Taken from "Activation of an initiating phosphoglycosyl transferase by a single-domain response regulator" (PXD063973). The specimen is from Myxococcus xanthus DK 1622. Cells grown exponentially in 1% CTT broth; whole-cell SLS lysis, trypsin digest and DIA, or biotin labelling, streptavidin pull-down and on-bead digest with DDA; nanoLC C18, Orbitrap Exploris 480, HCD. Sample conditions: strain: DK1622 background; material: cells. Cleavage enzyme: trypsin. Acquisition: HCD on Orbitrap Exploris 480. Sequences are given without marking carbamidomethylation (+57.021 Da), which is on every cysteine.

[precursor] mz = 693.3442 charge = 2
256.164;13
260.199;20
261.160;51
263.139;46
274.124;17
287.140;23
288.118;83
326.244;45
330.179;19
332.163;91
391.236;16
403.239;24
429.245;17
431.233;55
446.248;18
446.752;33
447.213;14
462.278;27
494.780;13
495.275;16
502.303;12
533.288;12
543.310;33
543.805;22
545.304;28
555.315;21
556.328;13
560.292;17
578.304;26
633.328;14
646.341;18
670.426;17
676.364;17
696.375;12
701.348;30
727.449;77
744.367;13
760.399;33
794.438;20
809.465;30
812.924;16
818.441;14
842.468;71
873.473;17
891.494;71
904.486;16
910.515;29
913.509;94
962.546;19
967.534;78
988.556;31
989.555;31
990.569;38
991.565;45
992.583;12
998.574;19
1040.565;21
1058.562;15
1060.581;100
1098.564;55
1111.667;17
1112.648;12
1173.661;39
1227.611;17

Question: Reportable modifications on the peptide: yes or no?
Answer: No, nothing to report.

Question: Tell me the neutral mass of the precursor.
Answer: In daltons, 1384.674, from (m/z − 1.00728) × 2.

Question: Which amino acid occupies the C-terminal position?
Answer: It is lysine (K).

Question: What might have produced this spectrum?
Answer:
- SAEMGTSFLAMLK (confidence 0.99)

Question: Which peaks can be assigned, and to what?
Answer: 260.199 -> y2 | 288.118 -> b3 | 391.236 -> y3 | 446.752 -> y8-H2O++ | 462.278 -> y4 | 809.465 -> y7 | 910.515 -> y8 | 967.534 -> y9 | 1098.564 -> y10 | 1227.611 -> y11
Probable co-eluting peptide: VLLFADGPLITAR [z=2] - 326.244 -> b3 | 670.426 -> y6 | 727.449 -> y7 | 913.509 -> y9 | 1060.581 -> y10 | 1173.661 -> y11